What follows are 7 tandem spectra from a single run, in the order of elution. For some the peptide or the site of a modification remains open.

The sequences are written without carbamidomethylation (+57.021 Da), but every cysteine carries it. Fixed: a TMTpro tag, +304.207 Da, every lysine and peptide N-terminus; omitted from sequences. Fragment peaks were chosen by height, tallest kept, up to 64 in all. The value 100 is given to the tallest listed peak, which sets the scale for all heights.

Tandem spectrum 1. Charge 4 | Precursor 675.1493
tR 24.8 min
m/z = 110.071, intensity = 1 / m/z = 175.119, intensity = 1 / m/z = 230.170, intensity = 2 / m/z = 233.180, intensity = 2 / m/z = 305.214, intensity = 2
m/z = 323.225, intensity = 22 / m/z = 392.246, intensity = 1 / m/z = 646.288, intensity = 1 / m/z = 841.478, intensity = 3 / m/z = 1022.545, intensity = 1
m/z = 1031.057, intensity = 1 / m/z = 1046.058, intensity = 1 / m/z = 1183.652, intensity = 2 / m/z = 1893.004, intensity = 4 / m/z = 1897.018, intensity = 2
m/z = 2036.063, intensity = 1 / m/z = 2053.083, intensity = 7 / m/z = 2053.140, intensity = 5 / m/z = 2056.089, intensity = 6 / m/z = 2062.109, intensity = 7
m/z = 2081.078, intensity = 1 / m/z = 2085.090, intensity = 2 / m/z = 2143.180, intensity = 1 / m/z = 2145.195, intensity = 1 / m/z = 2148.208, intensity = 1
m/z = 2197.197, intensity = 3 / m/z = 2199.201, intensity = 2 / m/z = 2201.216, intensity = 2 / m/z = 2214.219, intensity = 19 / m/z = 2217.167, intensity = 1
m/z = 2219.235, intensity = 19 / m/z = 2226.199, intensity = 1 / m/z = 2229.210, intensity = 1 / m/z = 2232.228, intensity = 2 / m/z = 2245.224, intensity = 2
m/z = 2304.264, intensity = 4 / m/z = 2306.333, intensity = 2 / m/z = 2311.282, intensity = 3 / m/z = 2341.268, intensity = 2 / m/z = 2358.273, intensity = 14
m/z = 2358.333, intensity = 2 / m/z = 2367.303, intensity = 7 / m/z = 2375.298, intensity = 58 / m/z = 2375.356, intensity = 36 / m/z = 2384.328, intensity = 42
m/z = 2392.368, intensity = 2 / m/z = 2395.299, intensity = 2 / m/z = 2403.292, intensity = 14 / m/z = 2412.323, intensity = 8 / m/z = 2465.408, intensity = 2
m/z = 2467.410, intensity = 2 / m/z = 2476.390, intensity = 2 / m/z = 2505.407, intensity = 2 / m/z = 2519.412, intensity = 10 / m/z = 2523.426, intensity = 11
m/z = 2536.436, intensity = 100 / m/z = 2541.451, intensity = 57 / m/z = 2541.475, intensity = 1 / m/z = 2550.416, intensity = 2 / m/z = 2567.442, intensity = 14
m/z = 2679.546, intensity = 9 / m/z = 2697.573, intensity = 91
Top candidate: unknown
Neutral mass: 2696.568 Da

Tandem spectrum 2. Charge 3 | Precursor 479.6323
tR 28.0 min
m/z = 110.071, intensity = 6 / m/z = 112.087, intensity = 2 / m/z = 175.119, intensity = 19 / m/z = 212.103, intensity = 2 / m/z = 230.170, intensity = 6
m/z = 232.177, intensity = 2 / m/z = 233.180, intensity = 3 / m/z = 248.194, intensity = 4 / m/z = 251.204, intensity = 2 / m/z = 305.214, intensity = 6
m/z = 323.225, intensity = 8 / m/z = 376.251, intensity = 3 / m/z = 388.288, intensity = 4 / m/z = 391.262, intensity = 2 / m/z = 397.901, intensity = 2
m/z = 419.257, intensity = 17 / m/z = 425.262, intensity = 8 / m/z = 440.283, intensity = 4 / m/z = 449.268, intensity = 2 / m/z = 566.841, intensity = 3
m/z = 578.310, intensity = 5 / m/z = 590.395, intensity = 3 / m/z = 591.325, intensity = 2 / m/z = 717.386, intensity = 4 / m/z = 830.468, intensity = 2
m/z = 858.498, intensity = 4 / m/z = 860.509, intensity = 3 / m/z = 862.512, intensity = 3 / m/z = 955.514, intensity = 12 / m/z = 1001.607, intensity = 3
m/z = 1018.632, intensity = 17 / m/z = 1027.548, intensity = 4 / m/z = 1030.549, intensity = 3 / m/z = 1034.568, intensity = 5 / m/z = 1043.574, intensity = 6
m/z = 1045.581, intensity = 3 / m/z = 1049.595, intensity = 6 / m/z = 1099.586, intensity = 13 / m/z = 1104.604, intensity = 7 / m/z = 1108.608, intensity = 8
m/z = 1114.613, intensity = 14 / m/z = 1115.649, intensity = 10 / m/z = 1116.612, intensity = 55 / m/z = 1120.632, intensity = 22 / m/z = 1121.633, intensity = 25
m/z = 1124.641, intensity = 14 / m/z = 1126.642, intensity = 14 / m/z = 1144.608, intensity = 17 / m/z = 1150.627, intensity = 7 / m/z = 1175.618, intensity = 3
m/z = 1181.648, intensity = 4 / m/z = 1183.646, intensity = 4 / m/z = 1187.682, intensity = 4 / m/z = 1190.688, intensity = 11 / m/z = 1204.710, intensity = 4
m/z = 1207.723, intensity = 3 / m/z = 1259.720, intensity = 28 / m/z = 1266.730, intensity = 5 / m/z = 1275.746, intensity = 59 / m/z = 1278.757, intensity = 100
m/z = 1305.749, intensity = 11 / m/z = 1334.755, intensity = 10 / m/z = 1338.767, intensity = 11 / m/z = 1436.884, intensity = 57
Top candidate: NPNSLKR
Estimated confidence: 0.60
Neutral mass: 1435.875 Da
Fragment assignments: 112.087: imm. R-NH3, 175.119: y1, 305.214: tag ion, 391.262: a1, 419.257: b1, 590.395: y2-NH3, 717.386: b4, 830.468: b5, 1001.607: y6-NH3, 1018.632: y6, 1436.884: precursor

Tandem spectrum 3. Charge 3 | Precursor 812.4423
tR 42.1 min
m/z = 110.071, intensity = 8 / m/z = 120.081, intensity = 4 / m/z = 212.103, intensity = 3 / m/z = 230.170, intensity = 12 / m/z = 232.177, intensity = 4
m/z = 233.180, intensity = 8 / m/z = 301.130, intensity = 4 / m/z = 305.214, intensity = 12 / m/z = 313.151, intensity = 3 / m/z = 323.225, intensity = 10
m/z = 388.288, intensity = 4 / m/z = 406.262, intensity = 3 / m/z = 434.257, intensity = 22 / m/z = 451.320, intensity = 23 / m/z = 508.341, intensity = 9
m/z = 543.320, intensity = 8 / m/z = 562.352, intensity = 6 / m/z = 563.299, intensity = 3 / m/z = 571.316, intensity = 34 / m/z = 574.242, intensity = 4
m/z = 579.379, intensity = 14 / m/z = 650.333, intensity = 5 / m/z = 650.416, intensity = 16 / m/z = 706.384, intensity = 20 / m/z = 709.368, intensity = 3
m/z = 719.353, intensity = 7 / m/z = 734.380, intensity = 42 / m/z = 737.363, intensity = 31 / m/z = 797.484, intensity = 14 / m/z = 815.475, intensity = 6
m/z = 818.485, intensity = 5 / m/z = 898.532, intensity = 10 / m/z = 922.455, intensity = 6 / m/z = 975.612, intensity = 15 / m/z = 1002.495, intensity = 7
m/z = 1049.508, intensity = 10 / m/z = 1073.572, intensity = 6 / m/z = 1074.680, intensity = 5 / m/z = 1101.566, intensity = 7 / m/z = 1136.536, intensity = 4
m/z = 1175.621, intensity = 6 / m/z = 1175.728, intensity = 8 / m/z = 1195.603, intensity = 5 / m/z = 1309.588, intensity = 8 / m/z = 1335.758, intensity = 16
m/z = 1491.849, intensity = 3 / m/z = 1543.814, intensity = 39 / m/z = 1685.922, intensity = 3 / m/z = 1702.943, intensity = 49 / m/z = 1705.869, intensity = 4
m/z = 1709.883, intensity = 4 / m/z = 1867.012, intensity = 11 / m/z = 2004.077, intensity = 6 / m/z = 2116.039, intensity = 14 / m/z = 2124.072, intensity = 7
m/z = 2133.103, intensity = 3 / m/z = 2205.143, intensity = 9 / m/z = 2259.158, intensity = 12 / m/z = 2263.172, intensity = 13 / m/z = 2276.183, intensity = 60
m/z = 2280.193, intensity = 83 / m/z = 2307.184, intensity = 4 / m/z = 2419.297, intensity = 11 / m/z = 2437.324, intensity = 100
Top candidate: no reliable match
Neutral mass: 2434.305 Da

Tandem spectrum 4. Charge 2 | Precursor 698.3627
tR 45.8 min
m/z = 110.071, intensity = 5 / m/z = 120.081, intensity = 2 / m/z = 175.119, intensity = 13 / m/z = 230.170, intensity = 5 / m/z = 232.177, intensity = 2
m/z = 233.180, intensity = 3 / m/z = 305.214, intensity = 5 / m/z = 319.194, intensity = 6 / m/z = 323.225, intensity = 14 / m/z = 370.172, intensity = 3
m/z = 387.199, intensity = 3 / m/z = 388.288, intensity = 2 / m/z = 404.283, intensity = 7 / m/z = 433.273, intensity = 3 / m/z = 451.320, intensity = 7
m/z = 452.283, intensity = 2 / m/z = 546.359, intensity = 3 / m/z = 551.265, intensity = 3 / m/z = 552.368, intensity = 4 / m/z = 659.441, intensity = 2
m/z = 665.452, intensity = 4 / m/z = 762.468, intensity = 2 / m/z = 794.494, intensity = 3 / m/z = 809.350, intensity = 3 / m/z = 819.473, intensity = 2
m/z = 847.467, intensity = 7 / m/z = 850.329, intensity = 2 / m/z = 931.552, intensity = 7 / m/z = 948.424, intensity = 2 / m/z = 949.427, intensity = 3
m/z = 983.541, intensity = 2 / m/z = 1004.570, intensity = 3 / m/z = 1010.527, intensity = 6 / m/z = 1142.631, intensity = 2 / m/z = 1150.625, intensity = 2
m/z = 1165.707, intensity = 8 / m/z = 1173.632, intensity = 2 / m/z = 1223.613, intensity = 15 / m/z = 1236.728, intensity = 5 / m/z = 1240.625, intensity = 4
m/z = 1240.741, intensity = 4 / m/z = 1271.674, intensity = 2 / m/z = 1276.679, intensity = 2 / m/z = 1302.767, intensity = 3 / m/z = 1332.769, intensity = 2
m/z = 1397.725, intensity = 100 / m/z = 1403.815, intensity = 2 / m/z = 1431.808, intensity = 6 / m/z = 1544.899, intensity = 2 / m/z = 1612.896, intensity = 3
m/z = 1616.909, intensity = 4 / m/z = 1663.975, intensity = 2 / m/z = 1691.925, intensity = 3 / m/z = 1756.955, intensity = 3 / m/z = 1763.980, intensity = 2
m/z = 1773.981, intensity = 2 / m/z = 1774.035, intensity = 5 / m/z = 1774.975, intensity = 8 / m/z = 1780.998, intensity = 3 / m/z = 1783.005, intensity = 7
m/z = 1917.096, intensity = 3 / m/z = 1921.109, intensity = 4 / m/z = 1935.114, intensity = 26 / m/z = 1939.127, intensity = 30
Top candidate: none found
Neutral mass: 1394.711 Da

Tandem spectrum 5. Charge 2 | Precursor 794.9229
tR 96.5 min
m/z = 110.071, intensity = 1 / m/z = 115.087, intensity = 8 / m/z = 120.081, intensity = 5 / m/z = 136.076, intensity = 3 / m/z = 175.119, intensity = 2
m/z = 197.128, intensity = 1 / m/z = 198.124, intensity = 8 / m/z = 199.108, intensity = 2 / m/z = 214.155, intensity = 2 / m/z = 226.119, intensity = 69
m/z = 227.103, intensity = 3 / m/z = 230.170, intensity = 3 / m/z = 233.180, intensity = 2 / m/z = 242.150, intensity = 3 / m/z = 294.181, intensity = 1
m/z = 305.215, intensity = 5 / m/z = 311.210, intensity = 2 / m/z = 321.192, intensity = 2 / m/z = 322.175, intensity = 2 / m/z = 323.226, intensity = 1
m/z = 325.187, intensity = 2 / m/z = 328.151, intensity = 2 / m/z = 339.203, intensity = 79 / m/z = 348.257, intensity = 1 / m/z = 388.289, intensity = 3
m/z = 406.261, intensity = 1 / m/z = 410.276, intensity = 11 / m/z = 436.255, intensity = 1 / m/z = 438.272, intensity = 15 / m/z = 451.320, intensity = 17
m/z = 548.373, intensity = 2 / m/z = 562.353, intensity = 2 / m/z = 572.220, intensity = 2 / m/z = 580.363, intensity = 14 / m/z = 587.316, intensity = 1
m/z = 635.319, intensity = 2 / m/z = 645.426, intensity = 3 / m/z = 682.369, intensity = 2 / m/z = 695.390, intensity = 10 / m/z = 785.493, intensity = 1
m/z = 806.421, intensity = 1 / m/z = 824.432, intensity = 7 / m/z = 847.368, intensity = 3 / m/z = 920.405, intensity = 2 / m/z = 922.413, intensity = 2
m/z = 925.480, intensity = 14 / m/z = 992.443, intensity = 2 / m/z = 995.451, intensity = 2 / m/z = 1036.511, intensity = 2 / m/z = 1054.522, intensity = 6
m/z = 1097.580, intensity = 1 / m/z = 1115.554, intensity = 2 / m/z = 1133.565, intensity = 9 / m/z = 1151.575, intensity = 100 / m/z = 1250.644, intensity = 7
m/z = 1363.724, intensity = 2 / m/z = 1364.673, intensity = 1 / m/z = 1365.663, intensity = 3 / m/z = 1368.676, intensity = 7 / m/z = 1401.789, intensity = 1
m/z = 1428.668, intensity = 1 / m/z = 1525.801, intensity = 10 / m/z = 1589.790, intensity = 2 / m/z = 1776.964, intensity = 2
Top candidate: no reliable match
Neutral mass: 1587.831 Da

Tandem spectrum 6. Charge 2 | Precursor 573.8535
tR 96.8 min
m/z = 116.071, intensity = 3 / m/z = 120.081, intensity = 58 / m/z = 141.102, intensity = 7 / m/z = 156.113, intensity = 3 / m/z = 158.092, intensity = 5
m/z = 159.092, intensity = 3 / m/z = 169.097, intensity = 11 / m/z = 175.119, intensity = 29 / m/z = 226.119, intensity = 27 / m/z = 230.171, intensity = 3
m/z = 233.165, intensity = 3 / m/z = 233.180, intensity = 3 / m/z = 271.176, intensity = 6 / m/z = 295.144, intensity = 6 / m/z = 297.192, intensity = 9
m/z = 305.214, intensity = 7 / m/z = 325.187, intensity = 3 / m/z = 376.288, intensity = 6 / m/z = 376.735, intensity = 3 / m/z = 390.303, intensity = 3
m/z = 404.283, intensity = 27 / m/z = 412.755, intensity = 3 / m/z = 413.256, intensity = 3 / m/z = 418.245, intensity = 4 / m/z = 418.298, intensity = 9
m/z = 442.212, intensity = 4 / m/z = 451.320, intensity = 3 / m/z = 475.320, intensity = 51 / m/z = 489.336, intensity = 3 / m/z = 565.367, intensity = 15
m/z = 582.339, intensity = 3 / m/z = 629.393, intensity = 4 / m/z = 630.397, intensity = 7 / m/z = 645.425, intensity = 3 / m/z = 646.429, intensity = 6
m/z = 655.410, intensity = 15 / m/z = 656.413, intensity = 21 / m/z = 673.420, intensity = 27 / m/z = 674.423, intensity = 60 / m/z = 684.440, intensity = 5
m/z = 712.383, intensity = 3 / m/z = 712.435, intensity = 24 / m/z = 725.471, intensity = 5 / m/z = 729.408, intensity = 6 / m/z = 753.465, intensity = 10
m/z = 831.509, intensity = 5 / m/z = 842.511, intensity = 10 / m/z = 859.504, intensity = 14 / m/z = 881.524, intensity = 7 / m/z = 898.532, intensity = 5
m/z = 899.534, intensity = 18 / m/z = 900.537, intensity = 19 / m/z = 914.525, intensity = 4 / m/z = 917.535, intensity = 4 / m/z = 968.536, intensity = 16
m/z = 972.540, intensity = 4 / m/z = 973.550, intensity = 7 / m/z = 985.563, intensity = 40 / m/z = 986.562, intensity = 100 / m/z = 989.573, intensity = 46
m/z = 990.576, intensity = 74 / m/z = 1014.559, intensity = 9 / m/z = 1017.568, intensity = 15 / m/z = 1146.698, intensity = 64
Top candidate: not identified
Neutral mass: 1145.692 Da

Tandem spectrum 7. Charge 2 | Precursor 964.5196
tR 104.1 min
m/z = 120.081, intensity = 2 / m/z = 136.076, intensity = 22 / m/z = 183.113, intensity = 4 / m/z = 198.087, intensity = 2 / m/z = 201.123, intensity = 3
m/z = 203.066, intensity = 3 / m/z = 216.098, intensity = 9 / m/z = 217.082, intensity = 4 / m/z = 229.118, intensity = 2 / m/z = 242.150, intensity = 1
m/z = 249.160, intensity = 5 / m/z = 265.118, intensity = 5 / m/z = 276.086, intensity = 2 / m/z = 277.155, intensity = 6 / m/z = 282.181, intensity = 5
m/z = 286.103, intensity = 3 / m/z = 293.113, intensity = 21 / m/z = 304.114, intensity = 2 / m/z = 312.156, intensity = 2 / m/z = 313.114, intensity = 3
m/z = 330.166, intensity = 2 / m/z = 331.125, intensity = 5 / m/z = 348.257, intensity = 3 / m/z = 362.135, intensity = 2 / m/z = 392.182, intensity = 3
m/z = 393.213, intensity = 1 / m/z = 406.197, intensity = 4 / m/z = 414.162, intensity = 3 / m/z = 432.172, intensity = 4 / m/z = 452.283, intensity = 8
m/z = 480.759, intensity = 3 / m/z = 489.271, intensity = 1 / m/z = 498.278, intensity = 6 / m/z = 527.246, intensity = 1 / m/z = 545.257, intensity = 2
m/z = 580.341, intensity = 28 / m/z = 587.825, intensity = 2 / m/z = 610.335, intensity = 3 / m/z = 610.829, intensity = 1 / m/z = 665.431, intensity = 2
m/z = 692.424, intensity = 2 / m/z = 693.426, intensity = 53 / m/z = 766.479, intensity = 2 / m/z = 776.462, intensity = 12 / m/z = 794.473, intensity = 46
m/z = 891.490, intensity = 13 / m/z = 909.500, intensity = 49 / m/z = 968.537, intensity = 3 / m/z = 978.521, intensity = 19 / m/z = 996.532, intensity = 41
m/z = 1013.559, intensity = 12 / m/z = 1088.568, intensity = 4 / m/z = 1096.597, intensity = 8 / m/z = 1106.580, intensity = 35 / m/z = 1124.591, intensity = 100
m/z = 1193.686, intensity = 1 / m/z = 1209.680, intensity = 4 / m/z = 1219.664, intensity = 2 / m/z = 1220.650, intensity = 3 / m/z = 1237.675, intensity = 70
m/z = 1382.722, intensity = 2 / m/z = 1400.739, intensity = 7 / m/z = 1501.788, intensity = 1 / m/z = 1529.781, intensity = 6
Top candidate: none found
Neutral mass: 1927.025 Da

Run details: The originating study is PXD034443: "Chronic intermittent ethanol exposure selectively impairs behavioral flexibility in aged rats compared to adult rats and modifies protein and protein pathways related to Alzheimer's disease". Source species: Rattus norvegicus. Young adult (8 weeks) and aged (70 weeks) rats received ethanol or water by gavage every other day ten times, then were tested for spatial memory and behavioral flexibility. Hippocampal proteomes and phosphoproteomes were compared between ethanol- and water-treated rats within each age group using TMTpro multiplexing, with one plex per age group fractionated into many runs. The protein sample was treated with trypsin for digestion. Mass spectrometer used: Q Exactive HF.